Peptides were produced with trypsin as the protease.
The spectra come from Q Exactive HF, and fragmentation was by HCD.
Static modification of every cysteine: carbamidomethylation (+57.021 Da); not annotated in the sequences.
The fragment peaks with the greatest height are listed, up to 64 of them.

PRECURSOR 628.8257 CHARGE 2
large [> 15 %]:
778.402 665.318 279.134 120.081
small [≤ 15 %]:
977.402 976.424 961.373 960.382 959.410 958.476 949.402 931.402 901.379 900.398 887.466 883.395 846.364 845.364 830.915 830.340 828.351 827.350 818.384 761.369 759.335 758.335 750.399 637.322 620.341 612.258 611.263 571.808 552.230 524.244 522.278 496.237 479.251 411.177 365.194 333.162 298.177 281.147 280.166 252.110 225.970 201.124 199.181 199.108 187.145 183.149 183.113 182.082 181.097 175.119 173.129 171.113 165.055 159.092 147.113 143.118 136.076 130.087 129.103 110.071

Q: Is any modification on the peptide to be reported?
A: Negative.

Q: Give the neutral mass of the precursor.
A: That works out to 1255.637 Da: (m/z − 1.00728) × 2.

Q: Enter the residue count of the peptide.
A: 10 amino acid residues.

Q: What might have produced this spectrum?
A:
1) HNNWIIPTVY, probability 0.99

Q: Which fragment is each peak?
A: 778.402 b6, 665.318 b5, 110.071 Imm-H, 252.110 b2, 136.076 Imm-Y, 479.251 y4, 182.082 y1, 281.147 y2, 552.230 b4, 761.369 b6-NH3, 637.322 a5, 298.177 internal PTV, 333.162 b5++, 280.166 internal PTV-H2O, 159.092 Imm-W